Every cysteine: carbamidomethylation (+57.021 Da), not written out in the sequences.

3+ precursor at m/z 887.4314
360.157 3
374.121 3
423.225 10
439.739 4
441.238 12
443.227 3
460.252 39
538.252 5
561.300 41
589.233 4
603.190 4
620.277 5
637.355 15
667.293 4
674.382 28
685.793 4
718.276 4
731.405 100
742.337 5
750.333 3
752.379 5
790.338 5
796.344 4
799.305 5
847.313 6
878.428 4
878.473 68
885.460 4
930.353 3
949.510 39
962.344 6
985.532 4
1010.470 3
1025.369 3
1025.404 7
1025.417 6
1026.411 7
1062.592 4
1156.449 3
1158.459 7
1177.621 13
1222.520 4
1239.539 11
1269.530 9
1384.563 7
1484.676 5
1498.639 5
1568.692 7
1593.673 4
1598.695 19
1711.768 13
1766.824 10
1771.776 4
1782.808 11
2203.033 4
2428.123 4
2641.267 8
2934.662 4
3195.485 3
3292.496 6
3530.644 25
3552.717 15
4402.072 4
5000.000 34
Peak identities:
mz,ion
460.252,y4
561.300,y5 +T
674.382,y6 +L
731.405,y7 +G
878.473,y8 +F
439.739,y8++
949.510,y9 +A
1062.592,y10 +L
1177.621,y11 +D
441.238,b4
637.355,b6 +PV
752.379,b7 +D
1010.470,b9 +EE
1239.539,b11 +ND
1598.695,b14 +MLD
1711.768,b15 +L
1782.808,b16 +A
443.227,y4-NH3
2203.033,y20-NH3
2428.123,y22-H2O
423.225,b4-H2O
1222.520,b11-NH3
360.157,internal DML
374.121,internal DEE
538.252,internal PEPVD
667.293,internal PEPVDE
Candidate peptides:
1. TLPEPVDEENDMLDLAFGLTPTSR (99%)
Modified residues: none; Error: +1.4 ppm; Bond coverage: 13 of 23; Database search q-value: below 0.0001; Observed mass: 2659.272 Da; Order not shown by the fragments: T1-E4, P5-V6, N10-D11, M12-L13, P21-R24

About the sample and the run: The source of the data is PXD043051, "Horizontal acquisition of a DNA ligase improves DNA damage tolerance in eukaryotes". Sample: Adineta vaga. Recorded for this sample: material: whole animal soluble protein extract. Protein cleavage by trypsin. Spectra were acquired on timsTOF Pro.